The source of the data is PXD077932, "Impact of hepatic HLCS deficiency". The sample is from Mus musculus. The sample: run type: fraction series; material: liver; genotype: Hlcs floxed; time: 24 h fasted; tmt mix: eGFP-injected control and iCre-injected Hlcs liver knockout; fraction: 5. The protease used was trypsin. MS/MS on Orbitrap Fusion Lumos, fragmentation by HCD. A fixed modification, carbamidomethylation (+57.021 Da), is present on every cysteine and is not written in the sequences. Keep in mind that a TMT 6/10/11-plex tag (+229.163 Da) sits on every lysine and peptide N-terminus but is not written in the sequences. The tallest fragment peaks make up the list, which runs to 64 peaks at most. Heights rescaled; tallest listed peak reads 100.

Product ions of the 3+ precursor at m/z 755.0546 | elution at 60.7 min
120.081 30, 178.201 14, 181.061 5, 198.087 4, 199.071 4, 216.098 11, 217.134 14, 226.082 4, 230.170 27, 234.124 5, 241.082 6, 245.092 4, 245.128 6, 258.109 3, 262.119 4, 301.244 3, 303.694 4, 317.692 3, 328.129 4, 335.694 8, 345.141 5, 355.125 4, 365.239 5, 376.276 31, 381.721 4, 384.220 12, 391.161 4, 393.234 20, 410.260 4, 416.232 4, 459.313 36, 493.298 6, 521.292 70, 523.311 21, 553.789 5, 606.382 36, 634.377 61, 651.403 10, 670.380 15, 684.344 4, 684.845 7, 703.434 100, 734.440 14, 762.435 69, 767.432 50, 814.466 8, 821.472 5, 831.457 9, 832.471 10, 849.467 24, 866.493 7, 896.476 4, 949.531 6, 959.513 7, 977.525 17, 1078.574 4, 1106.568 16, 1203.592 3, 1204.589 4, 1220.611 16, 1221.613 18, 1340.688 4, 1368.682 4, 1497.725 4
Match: YQLQSQENFEPFM(+15.99)K 99%
Molecular formula: C97[13C]8H157N21[15N]2O30S
Theoretical neutral mass: 2262.1397 Da
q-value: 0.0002
Protein match: Fatty acid-binding protein, liver (Fabp1, P12710)
Residues: 7-20
Species: Mus musculus
Measured neutral mass: 2262.142 Da
Peak labels: 376.276 (y1); 523.311 (y2); 670.380 (y3); 335.694 (y3++); 767.432 (y4); 384.220 (y4++); 896.476 (y5); 393.234 (b1); 521.292 (b2); 634.377 (b3); 762.435 (b4); 849.467 (b5); 977.525 (b6); 1106.568 (b7); 1220.611 (b8); 459.313 (y2-CH4SO); 303.694 (y3-CH4SO++); 703.434 (y4-CH4SO); 832.471 (y5-CH4SO); 831.457 (b5-H2O); 959.513 (b6-H2O); 1203.592 (b8-NH3); 365.239 (a1); 493.298 (a2); 606.382 (a3); 734.440 (a4); 821.472 (a5); 949.531 (a6); 1078.574 (a7); 198.087 (QS-H2O internal); 216.098 (QS internal); 217.134 (PF-CO internal); 234.124 (NF-CO internal); 245.128 (PF internal); 258.109 (QE internal); 262.119 (NF internal); 345.141 (SQE internal); 391.161 (ENF internal); 120.081 (immonium F); 230.170 (intact tag); 1204.589 (b8-NH3 isotope); 1221.613 (b8 isotope)